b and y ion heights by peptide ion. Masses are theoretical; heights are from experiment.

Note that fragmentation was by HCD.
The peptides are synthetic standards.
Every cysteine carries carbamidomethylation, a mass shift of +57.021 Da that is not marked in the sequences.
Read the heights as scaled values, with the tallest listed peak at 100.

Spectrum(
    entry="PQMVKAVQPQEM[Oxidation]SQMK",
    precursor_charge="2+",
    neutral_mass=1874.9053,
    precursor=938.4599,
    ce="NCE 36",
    peaks=[(226.119, 100.0, "b2+"), (357.159, 60.9, "b3+"), (456.228, 26.9, "b4+"), (994.433, 25.5, "y8+"), (655.360, 21.7, "b6+"), (882.487, 9.3, "b8+"), (754.428, 7.3, "b7+"), (584.323, 7.0, "b5+"), (493.244, 6.1, "y4+"), (278.153, 5.5, "y2+")]
)

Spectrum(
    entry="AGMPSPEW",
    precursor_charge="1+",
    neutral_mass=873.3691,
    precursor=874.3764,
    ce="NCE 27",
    peaks=[(431.193, 100.0, "y3+"), (615.277, 65.0, "y5+"), (518.225, 8.4, "y4+"), (670.286, 8.0, "b7+"), (746.318, 7.6, "y6+"), (444.191, 4.9, "b5+"), (260.106, 3.6, "b3+"), (357.159, 3.0, "b4+"), (334.140, 2.6, "y2+"), (205.097, 1.6, "y1+"), (541.244, 1.6, "b6+"), (803.339, 0.5, "y7+")]
)

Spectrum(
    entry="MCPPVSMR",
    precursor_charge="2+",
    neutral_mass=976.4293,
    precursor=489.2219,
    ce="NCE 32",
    peaks=[(686.365, 100.0, "y6+"), (343.686, 59.6, "y6++"), (589.313, 23.4, "y5+"), (292.078, 18.7, "b2+"), (295.160, 10.8, "y5++"), (846.396, 3.0, "y7+"), (492.260, 2.8, "y4+"), (423.702, 2.3, "y7++"), (175.119, 2.2, "y1+"), (393.191, 2.1, "y3+"), (306.159, 0.4, "y2+"), (389.131, 0.3, "b3+")]
)

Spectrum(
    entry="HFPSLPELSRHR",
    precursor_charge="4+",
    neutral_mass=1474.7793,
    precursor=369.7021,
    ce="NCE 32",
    peaks=[(447.749, 100.0, "y7++"), (285.135, 75.2, "b2+"), (399.222, 34.4, "y6++"), (175.119, 34.2, "y1+"), (469.219, 31.5, "b4+"), (334.701, 23.8, "y5++"), (298.835, 14.1, "y7+++"), (312.178, 7.6, "y2+"), (555.311, 3.3, "y4+"), (668.395, 2.8, "y5+"), (340.182, 2.7, "b6++"), (582.303, 2.7, "b5+"), (504.291, 2.1, "y8++"), (278.159, 1.2, "y4++"), (797.438, 1.1, "y6+")]
)

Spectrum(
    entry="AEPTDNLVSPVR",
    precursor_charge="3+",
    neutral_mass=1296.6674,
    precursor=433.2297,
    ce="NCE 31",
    peaks=[(175.119, 100.0, "y1+"), (557.341, 83.3, "y5+"), (458.272, 52.8, "y4+"), (201.087, 51.8, "b2+"), (899.495, 48.6, "y8+"), (1000.542, 42.4, "y9+"), (784.468, 35.0, "y7+"), (549.301, 34.3, "y10++"), (670.425, 19.7, "y6+"), (371.240, 14.6, "y3+"), (186.124, 13.8, "y3++")]
)

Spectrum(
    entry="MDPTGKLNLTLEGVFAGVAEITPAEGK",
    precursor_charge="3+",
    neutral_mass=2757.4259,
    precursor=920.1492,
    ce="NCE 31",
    peaks=[(501.267, 100.0, "y5+"), (1071.550, 53.2, "b10+"), (1071.568, 53.2, "y11+"), (915.478, 48.3, "y9+"), (602.314, 44.8, "y6+"), (844.440, 29.0, "b16++"), (844.441, 29.0, "y8+"), (844.449, 29.0, "y17++"), (685.853, 21.7, "b13++"), (1142.605, 21.6, "y12+"), (715.398, 21.1, "y7+"), (1289.674, 17.0, "y13+"), (204.134, 15.1, "y2+"), (1014.547, 13.4, "y10+"), (247.075, 12.2, "b2+"), (735.387, 10.9, "b14++"), (1370.698, 9.2, "b13+"), (147.113, 8.4, "y1+"), (333.177, 7.8, "y3+"), (1469.767, 7.8, "b14+"), (970.503, 7.6, "b9+"), (372.191, 6.1, "b7++"), (743.376, 5.7, "b7+"), (872.951, 5.3, "b17++"), (808.921, 5.2, "b15++"), (630.292, 4.7, "b6+"), (536.279, 4.3, "b10++"), (404.214, 4.1, "y4+"), (1445.763, 4.1, "y15+"), (857.419, 4.0, "b8+"), (657.342, 3.9, "b12++"), (1313.677, 3.9, "b12+"), (502.197, 2.9, "b5+"), (445.175, 2.7, "b4+"), (592.821, 2.3, "b11++"), (344.127, 2.1, "b3+"), (485.755, 2.0, "b9++")]
)

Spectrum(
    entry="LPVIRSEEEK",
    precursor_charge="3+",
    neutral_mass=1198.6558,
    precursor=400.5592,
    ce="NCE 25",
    peaks=[(543.793, 100.0, "y9++"), (495.267, 25.3, "y8++"), (445.733, 7.1, "y7++"), (276.155, 5.3, "y2+"), (147.113, 3.4, "y1+"), (211.144, 2.0, "b2+"), (890.458, 1.1, "y7+"), (405.198, 0.8, "y3+"), (462.761, 0.6, "b8++"), (989.526, 0.6, "y8+"), (310.213, 0.3, "b3+"), (621.273, 0.2, "y5+"), (777.374, 0.2, "y6+"), (398.240, 0.1, "b7++")]
)

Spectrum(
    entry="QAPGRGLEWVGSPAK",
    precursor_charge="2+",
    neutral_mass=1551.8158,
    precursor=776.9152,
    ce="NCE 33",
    peaks=[(315.203, 100.0, "y3+"), (677.367, 40.5, "y13++"), (1238.628, 35.1, "b12+"), (147.113, 31.2, "y1+"), (459.256, 27.9, "y5+"), (1151.596, 20.3, "b11+"), (809.426, 20.2, "b8+"), (1094.574, 18.2, "b10+"), (1353.727, 18.0, "y13+"), (402.235, 17.8, "y4+"), (218.150, 17.5, "y2+"), (744.404, 17.2, "y7+"), (995.506, 17.0, "b9+"), (558.325, 11.6, "y6+"), (1406.718, 9.2, "b14+"), (567.300, 8.1, "b6+"), (712.886, 7.9, "y14++"), (200.103, 7.8, "b2+"), (576.301, 6.8, "b11++"), (703.862, 6.1, "b14++"), (1043.552, 5.0, "y10+"), (680.384, 4.7, "b7+"), (1424.765, 4.2, "y14+"), (510.278, 3.6, "b5+")]
)

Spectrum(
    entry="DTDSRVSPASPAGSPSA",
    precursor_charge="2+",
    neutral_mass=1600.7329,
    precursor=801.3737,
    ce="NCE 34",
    peaks=[(274.140, 100.0, "y3+"), (1016.464, 32.0, "b10+"), (586.283, 19.8, "y7+"), (1328.608, 17.6, "b14+"), (761.342, 15.9, "b7+"), (929.432, 11.4, "b9+"), (177.087, 11.2, "y2+"), (1184.554, 7.8, "b12+"), (575.242, 7.3, "b5+"), (361.172, 7.3, "y4+"), (1241.576, 5.3, "b13+"), (674.310, 4.5, "b6+"), (673.315, 4.3, "y8+"), (841.405, 3.5, "y10+"), (557.262, 2.6, "b11++"), (508.736, 2.3, "b10++"), (217.082, 2.0, "b2+"), (418.193, 1.4, "y5+"), (592.781, 1.4, "b12++"), (743.860, 1.1, "y16++"), (1113.517, 0.8, "b11+"), (928.437, 0.7, "y11+"), (465.220, 0.6, "b9++"), (429.701, 0.6, "b8++")]
)

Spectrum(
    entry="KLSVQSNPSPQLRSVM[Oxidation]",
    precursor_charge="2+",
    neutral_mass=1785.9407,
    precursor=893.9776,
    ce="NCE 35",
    peaks=[(166.053, 100.0, "y1+"), (242.186, 80.9, "b2+"), (846.450, 67.4, "y7+"), (329.218, 63.8, "b3+"), (428.287, 46.9, "b4+"), (757.420, 33.1, "b7+"), (508.255, 25.1, "y4+"), (556.345, 23.2, "b5+"), (749.397, 22.6, "y6+"), (621.339, 14.1, "y5+"), (643.377, 14.0, "b6+"), (265.122, 10.1, "y2+")]
)